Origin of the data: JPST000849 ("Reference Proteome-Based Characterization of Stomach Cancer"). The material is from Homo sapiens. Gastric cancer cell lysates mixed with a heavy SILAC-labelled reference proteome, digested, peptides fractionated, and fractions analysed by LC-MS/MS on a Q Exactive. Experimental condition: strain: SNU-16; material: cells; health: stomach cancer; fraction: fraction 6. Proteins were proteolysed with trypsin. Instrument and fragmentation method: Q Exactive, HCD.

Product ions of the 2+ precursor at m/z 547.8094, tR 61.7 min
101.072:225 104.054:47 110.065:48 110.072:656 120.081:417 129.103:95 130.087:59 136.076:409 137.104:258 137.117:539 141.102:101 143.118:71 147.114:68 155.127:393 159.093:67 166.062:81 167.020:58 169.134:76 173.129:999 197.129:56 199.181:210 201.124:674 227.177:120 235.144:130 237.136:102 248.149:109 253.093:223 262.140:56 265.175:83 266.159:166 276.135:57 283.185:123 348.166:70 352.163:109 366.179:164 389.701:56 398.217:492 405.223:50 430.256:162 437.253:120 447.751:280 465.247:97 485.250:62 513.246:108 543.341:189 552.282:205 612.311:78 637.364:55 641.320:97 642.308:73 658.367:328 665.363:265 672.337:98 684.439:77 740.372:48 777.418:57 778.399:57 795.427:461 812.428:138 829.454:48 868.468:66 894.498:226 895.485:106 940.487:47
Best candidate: SLVHDLFQK(+8.01) (confidence 0.99)
Modifications: a heavy SILAC label on K9; Precursor mass error: +2.8 ppm; Intensity explained: 73%; Cleavages seen: 7 of 8; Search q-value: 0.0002; Taxon: Homo sapiens; Measured neutral mass: 1093.604 Da; Order taken from the database: S1-L2
Identified fragments: y1 = 155.127; y2 = 283.185; y3 = 430.256; y4 = 543.341; y5 = 658.367; y6 = 795.427; y6²⁺ = 398.217; y7 = 894.498; y7²⁺ = 447.751; b2 = 201.124; b4 = 437.253; b5 = 552.282; b6 = 665.363; b7 = 812.428; b8 = 940.487; y1-H2O = 137.117; y2-H2O = 265.175; y2-NH3 = 266.159; y6-H2O = 777.418; y6-NH3 = 778.399; y6-NH3²⁺ = 389.701; a2 = 173.129; a6 = 637.364; int. VH = 237.136; int. HD = 253.093; int. FQ = 276.135; int. VHD = 352.163; int. HDL = 366.179; int. LVHD = 465.247; int. HDLF = 513.246; Q immonium = 101.072; H immonium = 110.072; F immonium = 120.081